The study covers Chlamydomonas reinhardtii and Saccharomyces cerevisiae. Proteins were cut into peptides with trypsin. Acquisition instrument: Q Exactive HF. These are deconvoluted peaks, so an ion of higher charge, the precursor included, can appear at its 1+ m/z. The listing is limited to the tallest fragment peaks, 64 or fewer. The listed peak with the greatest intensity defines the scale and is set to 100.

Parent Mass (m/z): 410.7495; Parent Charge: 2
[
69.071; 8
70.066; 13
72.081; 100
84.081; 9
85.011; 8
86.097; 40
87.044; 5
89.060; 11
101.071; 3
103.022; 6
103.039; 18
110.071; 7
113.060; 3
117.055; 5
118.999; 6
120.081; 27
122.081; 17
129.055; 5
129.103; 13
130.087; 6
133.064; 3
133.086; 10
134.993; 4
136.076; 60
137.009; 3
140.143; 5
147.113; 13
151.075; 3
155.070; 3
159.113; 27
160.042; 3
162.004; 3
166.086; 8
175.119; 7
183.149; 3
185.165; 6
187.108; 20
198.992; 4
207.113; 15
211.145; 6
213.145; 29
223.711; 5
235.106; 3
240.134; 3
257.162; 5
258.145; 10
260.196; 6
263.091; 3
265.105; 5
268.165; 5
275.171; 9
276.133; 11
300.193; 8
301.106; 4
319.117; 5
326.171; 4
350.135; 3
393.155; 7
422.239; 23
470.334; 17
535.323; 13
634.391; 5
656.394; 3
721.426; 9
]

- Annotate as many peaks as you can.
  147.113 = y1 +K; 275.171 = y2 +Q; 422.239 = y3 +F; 535.323 = y4 +I; 268.165 = y4^2; 634.391 = y5 +V; 721.426 = y6 +S; 187.108 = b2 +VS; 129.103 = y1-18; 130.087 = y1-17; 257.162 = y2-18; 258.145 = y2-17; 159.113 = a2; 276.133 = int. FQ; 300.193 = int. SVI; 72.081 = V immonium; 84.081 = K-17 immonium; 86.097 = L/I immonium; 101.071 = Q immonium; 120.081 = F immonium

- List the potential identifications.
  VSVIFQK (99%)

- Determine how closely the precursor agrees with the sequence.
  That is an error of -1.2 ppm, since the calculated m/z is 410.7500.

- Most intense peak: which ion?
  The ion V immonium gives the peak at m/z 72.081; it corresponds to the immonium ion of valine.